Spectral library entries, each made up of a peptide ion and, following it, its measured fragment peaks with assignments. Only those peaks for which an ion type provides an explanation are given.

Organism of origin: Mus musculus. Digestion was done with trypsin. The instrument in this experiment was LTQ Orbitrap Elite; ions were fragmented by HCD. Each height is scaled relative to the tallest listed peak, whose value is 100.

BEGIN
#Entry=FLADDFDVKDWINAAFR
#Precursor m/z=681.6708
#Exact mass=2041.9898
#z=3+
m/z,Intensity,label
892.427,100,y15++ isotope
233.165,75,a2+
120.081,70,F immonium
891.925,67,y15++
261.160,29,b2+
992.496,25,y8+
1120.587,15,y9+
856.411,15,y14++
948.970,15,y16++ isotope
877.469,14,y7+
799.401,13,y13++ isotope
578.305,13,y5+
798.895,11,y13++
741.883,10,y12++ isotope
741.387,10,y12++
948.471,9,y16++
691.392,9,y6+
175.119,8,y1+
610.333,8,y10++
159.091,6,W immonium
302.099,6,int. ADD
464.263,5,y4+
1219.657,5,y10+
560.799,5,y9++
378.129,5,int. DDF
493.161,4,int. DDFD
187.072,4,int. AD
263.104,4,int. DF
END
Certainty: secure, 99%